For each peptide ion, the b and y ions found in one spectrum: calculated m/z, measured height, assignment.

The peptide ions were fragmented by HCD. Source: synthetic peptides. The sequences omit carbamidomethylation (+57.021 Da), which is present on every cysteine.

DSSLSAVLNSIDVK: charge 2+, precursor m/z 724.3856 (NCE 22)
1) mz=147.113 int=250 = y1
2) mz=246.181 int=150 = y2
3) mz=290.098 int=160 = b3
4) mz=361.208 int=170 = y3
5) mz=403.182 int=210 = b4
6) mz=490.214 int=240 = b5
7) mz=561.251 int=150 = b6
8) mz=623.356 int=260 = y12++
9) mz=660.320 int=340 = b7
10) mz=675.367 int=450 = y6
11) mz=788.451 int=759 = y7
12) mz=887.520 int=649 = y8
13) mz=958.557 int=609 = y9
14) mz=1045.589 int=999 = y10
15) mz=1158.673 int=140 = y11

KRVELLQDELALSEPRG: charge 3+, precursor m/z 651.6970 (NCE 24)
1) mz=329.193 int=380 = y3
2) mz=329.680 int=60 = y6++
3) mz=365.198 int=30 = y7++
4) mz=370.245 int=50 = b6++
5) mz=421.740 int=50 = y8++
6) mz=434.274 int=120 = b7++
7) mz=458.236 int=220 = y4
8) mz=491.788 int=290 = b8++
9) mz=513.314 int=20 = b4
10) mz=545.268 int=899 = y5
11) mz=556.309 int=599 = b9++
12) mz=607.804 int=30 = y11++
13) mz=612.851 int=819 = b10++
14) mz=626.398 int=60 = b5
15) mz=648.370 int=999 = b11++
16) mz=658.352 int=789 = y6
17) mz=704.912 int=509 = b12++
18) mz=729.389 int=759 = y7
19) mz=739.482 int=100 = b6
20) mz=748.428 int=130 = b13++
21) mz=812.949 int=110 = b14++
22) mz=842.473 int=190 = y8
23) mz=867.541 int=50 = b7
24) mz=971.516 int=50 = y9
25) mz=982.568 int=40 = b8
26) mz=1086.543 int=80 = y10
27) mz=1111.611 int=60 = b9
28) mz=1214.601 int=10 = y11
29) mz=1224.695 int=30 = b10
30) mz=1295.732 int=20 = b11

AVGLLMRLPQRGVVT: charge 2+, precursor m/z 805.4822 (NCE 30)
1) mz=120.066 int=60 = y1
2) mz=171.113 int=100 = b2
3) mz=219.134 int=140 = y2
4) mz=228.134 int=210 = b3
5) mz=341.218 int=170 = b4
6) mz=454.302 int=110 = b5
7) mz=531.325 int=50 = y5
8) mz=578.835 int=50 = y10++
9) mz=618.374 int=440 = b11++
10) mz=646.885 int=80 = b12++
11) mz=696.419 int=220 = b13++
12) mz=745.953 int=999 = b14++
13) mz=756.436 int=390 = y7
14) mz=854.528 int=170 = b8
15) mz=869.520 int=230 = y8
16) mz=1079.639 int=70 = b10